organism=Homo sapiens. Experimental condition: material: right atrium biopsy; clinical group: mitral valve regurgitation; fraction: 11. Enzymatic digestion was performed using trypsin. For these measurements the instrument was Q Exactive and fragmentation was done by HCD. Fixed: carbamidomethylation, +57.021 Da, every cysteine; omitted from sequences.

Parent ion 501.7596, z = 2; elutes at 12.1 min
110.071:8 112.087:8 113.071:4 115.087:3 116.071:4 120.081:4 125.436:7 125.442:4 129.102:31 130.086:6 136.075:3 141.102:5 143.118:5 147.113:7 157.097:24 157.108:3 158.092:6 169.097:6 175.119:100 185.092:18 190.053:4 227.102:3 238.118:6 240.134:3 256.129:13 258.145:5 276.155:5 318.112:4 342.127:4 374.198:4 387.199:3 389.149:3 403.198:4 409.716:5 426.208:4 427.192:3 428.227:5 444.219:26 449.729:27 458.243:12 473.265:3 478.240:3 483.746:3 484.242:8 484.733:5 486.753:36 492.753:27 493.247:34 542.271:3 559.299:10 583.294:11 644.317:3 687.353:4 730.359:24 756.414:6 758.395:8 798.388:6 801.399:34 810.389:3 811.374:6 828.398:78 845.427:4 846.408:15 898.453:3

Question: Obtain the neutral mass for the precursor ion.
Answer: (m/z − 1.00728) × 2 = 1001.505 Da.

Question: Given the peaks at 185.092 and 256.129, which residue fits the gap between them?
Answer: The two peaks differ by 71.037; this matches alanine (A), residue mass 71.037.

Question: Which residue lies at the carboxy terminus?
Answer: Arginine, R.

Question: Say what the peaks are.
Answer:
175.119 y1+
828.398 b8+
493.247 parent-NH3++
801.399 y7-NH3+
449.729 y8-NH3++
492.753 parent-H2O++
444.219 y4+
730.359 y6-NH3+
157.097 a2+
185.092 b2+
256.129 b3+
458.243 y8++
583.294 y5-NH3+
559.299 b5+
112.087 Imm-R-NH3
811.374 b8-NH3+
169.097 int PA
238.118 b3-H2O+
158.092 y1-NH3+
409.716 y7++
141.102 int PA-CO
374.198 y6++
120.081 Imm-F
426.208 y4-H2O+
403.198 b4+
387.199 y3+
810.389 b8-H2O+
898.453 y8-NH3+
157.108 y1-H2O+
427.192 y4-NH3+
542.271 b5-NH3+

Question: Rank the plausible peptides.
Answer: SPAFRGPDR - 0.99